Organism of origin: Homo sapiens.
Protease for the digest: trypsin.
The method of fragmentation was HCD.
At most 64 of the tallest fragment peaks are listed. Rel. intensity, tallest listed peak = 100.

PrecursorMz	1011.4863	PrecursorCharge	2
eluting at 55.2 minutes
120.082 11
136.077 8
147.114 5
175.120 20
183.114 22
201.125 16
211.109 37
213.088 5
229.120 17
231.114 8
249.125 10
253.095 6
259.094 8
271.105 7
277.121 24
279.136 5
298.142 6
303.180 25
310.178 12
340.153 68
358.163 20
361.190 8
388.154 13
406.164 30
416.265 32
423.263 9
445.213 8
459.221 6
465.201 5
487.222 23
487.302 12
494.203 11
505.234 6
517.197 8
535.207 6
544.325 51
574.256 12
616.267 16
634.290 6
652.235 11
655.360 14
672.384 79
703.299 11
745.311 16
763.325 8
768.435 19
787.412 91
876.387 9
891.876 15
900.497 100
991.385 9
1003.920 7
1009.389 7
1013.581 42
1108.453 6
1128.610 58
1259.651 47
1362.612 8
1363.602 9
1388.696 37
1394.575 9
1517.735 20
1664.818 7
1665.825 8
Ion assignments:
175.120	y1
303.180	y2
416.265	y3
487.302	y4
544.325	y5
672.384	y6
787.412	y7
900.497	y8
1013.581	y9
1128.610	y10
1259.651	y11
1388.696	y12
1517.735	y13
1664.818	y14
229.120	b2
358.163	b3
505.234	b4
763.325	b6
1009.389	b8
655.360	y6-NH3
211.109	b2-H2O
340.153	b3-H2O
487.222	b4-H2O
616.267	b5-H2O
745.311	b6-H2O
991.385	b8-H2O
201.125	a2
249.125	internal-EF-CO
259.094	internal-EE
277.121	internal-EF
388.154	internal-EFE-H2O
406.164	internal-EFE
535.207	internal-EFEE
120.082	immonium F
1665.825	y14 isotope
Plausible peptides:
1. [+42.0106]-SVEFEEMDILDQGALQR: 0.99
Elemental formula: C86H136N22O32S | Calculated mass: 2020.9412 Da | Error: +8.3 ppm | Intensity explained: 79% | Taxon: Homo sapiens | Measured neutral mass: 2020.958 Da | Order taken from the database: S1-V2